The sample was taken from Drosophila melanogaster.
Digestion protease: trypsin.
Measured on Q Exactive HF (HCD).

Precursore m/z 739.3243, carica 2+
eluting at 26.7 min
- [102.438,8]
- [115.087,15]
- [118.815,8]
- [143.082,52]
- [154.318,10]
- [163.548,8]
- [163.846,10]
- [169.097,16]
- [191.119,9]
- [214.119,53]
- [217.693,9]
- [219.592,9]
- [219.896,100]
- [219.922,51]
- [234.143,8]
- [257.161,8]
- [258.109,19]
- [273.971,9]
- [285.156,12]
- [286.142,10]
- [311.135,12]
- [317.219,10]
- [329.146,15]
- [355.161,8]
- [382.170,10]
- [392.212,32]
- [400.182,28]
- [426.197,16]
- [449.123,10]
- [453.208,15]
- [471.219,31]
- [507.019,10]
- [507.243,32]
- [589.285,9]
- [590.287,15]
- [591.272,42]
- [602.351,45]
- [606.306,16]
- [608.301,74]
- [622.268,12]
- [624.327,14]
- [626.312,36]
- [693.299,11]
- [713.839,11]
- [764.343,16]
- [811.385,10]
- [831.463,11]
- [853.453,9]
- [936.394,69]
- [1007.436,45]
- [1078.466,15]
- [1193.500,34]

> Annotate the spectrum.
* 115.087 = a2
* 143.082 = b2
* 214.119 = b3
* 234.143 = y2
* 257.161 = a4
* 258.109 = AAD internal
* 285.156 = b4
* 329.146 = AAAD internal
* 382.170 = b5-H2O
* 392.212 = y4
* 400.182 = b5
* 453.208 = b6-H2O
* 471.219 = b6
* 507.243 = y5
* 622.268 = y6
* 693.299 = y7
* 764.343 = y8
* 936.394 = y10
* 1007.436 = y11
* 1078.466 = y12
* 1193.500 = y13

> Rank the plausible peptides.
AAAADAAGDAADN(deam)GTSK (firm)

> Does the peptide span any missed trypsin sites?
There are none.

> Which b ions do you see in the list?
b2, b3, b4, b5 and b6.

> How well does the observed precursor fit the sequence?
Calc. m/z 739.3237, error +0.8 ppm.